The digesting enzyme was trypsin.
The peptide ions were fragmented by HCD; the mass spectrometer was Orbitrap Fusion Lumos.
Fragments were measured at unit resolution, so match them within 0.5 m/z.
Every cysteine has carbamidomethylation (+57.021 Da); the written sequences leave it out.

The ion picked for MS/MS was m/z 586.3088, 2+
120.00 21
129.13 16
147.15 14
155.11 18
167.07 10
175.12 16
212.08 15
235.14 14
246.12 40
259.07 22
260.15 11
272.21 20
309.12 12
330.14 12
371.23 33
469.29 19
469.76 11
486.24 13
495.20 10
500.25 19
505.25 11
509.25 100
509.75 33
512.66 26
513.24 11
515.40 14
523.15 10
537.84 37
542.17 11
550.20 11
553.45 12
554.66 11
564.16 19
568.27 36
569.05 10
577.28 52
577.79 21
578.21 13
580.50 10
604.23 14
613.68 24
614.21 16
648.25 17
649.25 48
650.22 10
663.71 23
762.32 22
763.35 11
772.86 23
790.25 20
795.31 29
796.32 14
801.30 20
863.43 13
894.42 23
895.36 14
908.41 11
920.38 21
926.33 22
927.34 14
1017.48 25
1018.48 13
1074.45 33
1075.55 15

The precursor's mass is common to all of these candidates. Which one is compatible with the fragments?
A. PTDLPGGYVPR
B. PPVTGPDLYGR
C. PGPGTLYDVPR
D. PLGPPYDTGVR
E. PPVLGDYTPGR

C, sequence PGPGTLYDVPR. Matching the b and y ions to the spectrum gives 7 for A, 3 for B, 16 for C, 3 for D and 3 for E.

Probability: 0.99
Peak labels: b2+ = 155.11 | y1+ = 175.12 | y2+ = 272.21 | b4+ = 309.12 | y3+ = 371.23 | y4+ = 486.24 | a6+ = 495.20 | b6-H2O+ = 505.25 | y9++ = 509.25 | b6+ = 523.15 | y10++ = 537.84 | precursor-H2O++ = 577.28 | y5+ = 649.25 | y5+ iso1 = 650.22 | y6+ = 762.32 | y6+ iso1 = 763.35 | b8+ = 801.30 | y7+ = 863.43 | y8+ = 920.38 | y9+ = 1017.48 | y9+ iso1 = 1018.48 | y10+ = 1074.45 | y10+ iso1 = 1075.55